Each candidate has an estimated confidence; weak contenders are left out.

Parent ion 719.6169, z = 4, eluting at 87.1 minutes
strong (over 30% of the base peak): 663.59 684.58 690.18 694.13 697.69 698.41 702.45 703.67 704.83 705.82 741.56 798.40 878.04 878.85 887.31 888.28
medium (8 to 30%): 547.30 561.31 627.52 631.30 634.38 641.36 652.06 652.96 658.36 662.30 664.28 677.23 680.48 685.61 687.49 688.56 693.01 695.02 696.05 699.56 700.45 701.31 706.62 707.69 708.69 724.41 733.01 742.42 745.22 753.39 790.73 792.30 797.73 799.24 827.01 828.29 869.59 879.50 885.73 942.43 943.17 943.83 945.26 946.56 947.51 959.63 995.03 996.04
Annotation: y(14)^2 = 741.56; y(15)^2 +L = 798.40; y(16)^2 +C[Carbamidomethyl] = 878.04; y(18)^2 +PH = 995.03; b(5) = 724.41; b(6) +Y = 887.31; y(9) or y(17)^2 = 946.56; b(6)+i = 888.28
Sequence: [Carbamidomethyl]-FRLSYYPHC[Carbamidomethyl]LASFTELVRAAFGGR
Confidence: 0.30

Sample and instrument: Recorded for this sample: material: liver. Digest: trypsin. The fragments were produced by CID. Fragments were measured at unit resolution, so match them within 0.5 m/z.